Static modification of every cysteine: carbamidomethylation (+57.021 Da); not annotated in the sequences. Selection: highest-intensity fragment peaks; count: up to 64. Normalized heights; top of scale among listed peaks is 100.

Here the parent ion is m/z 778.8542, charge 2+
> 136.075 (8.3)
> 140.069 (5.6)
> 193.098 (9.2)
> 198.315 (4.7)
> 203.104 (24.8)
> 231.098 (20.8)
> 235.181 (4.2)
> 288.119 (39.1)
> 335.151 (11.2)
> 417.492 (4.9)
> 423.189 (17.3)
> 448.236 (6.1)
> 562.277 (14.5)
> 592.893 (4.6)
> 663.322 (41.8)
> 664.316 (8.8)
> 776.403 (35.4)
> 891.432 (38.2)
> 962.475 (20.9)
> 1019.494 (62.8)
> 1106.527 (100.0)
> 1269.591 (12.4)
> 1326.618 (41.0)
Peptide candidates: {"TEGYSGADITNICR": "99%"}
PTMs: only the fixed ones
Molecular formula: C63H101N19O25S
Monoisotopic mass: 1555.6937 Da
Bonds covered: 11 of 13
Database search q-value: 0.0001
Species: Rattus norvegicus
Precursor neutral mass: 1555.694 Da
Assigned peaks: 136.075 -> Y immonium; 203.104 -> a2; 231.098 -> b2; 288.119 -> b3; 335.151 -> y2; 448.236 -> y3; 562.277 -> y4; 663.322 -> y5; 776.403 -> y6; 891.432 -> y7; 962.475 -> y8; 1019.494 -> y9; 1106.527 -> y10; 1269.591 -> y11; 1326.618 -> y12

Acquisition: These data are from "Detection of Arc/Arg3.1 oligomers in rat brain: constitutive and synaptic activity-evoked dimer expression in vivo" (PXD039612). Sampled organism(s): Rattus norvegicus. The protein sample was treated with trypsin for digestion. Spectra were recorded on Orbitrap Exploris 480 using HCD fragmentation.